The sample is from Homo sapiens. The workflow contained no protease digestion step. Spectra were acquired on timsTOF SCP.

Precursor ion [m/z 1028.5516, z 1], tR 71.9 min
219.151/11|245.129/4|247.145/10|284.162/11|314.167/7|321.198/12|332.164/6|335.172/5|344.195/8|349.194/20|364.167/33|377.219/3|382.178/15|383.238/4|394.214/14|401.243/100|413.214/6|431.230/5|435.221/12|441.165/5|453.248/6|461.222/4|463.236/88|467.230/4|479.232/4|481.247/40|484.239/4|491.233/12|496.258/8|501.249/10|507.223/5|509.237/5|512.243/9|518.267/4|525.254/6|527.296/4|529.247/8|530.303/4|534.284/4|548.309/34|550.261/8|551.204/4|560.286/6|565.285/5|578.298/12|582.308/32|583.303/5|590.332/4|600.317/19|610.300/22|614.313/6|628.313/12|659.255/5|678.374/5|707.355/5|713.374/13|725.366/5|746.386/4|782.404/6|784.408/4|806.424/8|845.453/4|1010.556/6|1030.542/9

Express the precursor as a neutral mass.
Computed: 1027.544 Da. Method: (m/z − 1.00728) × 1.

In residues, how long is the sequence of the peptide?
9 residues in total.

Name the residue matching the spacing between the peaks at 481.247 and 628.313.
The match is phenylalanine (F): gap 147.066, residue mass 147.068.

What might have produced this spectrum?
FVFSFPVSV
P(correct): 99%

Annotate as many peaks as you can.
401.243 [y4], 463.236 [b4-H2O], 481.247 [b4], 548.309 [y5], 364.167 [int FSF-H2O], 610.300 [b5-H2O], 600.317 [a5], 382.178 [int FSF], 394.214 [b3], 628.313 [b5], 219.151 [a2], 284.162 [int PVS], 247.145 [b2], 344.195 [int FPV], 806.424 [b7-H2O], 453.248 [a4], 332.164 [int SFP], 782.404 [y7], 725.366 [b6], 431.230 [int SFPV], 707.355 [b6-H2O], 479.232 [int FSFP], 530.303 [y5-H2O], 245.129 [int FP]

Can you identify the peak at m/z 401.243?
The signal at m/z 401.243 is annotated y4: the last 4 residues (PVSV), charge 1+.

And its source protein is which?
Dual specificity protein phosphatase 4 (DUSP4, Q13115), residues 364 to 372.